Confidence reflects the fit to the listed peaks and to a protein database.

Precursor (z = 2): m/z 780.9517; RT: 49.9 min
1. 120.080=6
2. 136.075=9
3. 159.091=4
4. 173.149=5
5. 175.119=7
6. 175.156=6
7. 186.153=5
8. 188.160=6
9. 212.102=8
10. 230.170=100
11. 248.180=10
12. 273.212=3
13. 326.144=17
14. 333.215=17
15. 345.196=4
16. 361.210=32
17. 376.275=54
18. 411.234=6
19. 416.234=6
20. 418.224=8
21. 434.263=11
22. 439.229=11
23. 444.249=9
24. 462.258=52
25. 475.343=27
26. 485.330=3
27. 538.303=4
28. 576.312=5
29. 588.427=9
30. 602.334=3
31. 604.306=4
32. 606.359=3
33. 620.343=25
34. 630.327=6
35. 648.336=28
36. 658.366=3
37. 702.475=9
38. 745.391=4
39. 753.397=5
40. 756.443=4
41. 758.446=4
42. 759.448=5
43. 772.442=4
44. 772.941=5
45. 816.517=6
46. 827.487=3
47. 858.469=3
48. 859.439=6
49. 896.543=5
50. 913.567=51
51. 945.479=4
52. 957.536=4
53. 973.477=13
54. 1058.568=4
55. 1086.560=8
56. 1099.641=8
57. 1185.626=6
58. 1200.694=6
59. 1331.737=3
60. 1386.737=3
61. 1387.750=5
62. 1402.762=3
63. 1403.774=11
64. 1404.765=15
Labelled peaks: [(376.275, "y1+ +K[TMT6plex]"), (475.343, "y2+ +V"), (588.427, "y3+ +I"), (702.475, "y4+ +N"), (816.517, "y5+ +N"), (913.567, "y6+ +P"), (1099.641, "y7+ +W"), (1200.694, "y8+ +T"), (361.210, "b1+ +[TMT6plex]-M"), (462.258, "b2+ +T"), (648.336, "b3+ +W"), (745.391, "b4+ +P"), (859.439, "b5+ +N"), (973.477, "b6+ +N"), (1086.560, "b7+ +I"), (1185.626, "b8+ +V"), (896.543, "y6-NH3+"), (444.249, "b2-H2O+"), (630.327, "b3-H2O+"), (333.215, "a1+"), (434.263, "a2+"), (620.343, "a3+"), (945.479, "a6+"), (1058.568, "a7+"), (772.442, "p-NH3++"), (212.102, "internal PN"), (326.144, "internal PNN"), (439.229, "internal PNNI"), (159.091, "imm W"), (230.170, "cleaved tag"), (772.941, "p-NH3++ isotope")]
Suggested sequence: [TMT6plex]-MTWPNNIVK[TMT6plex]
Estimated probability: 0.99
Precursor mass error: -0.7 ppm
Explained intensity: 76%
Bond coverage: 8 of 8
Observed mass: 1559.889 Da

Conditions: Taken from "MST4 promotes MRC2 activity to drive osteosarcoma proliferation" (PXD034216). The material is from Homo sapiens. Sample details: strain: SaOS-2; material: osteosarcoma cells; tmt mix: MST4 overexpression and empty vector control, three replicates each. The protease here was trypsin. Peptides were fragmented with HCD and the spectra were recorded on Orbitrap Fusion.